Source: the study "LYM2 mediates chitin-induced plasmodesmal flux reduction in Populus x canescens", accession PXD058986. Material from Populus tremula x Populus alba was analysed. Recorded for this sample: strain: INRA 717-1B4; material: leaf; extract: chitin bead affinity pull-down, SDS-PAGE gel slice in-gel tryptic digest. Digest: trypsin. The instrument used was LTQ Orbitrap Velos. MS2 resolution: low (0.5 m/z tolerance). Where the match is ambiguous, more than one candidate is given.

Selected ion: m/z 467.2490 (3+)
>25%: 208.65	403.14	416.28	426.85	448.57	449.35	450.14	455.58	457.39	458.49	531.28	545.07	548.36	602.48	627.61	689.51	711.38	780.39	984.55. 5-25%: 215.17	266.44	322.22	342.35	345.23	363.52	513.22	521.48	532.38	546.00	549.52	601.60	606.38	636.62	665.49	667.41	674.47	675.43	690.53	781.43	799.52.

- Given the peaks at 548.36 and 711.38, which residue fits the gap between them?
  The spacing comes out at 163.02. That corresponds to tyrosine (Y), residue mass 163.06.

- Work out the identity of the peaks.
  416.28 -> y3, 208.65 -> y3(2+), 531.28 -> y4, 266.44 -> y4(2+), 602.48 -> y5, 689.51 -> y6, 345.23 -> y6(2+), 426.85 -> y7(2+), 545.07 -> y9(2+), 601.60 -> y10(2+), 449.35 -> b4, 548.36 -> b5, 711.38 -> b6, 984.55 -> b9, 627.61 -> b11(2+), 532.38 -> y4 13C, 690.53 -> y6 13C

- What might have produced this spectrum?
  [Gln->pyro-Glu]-QSIHVYSADIRK
ID confidence: 99%
Alternatives: -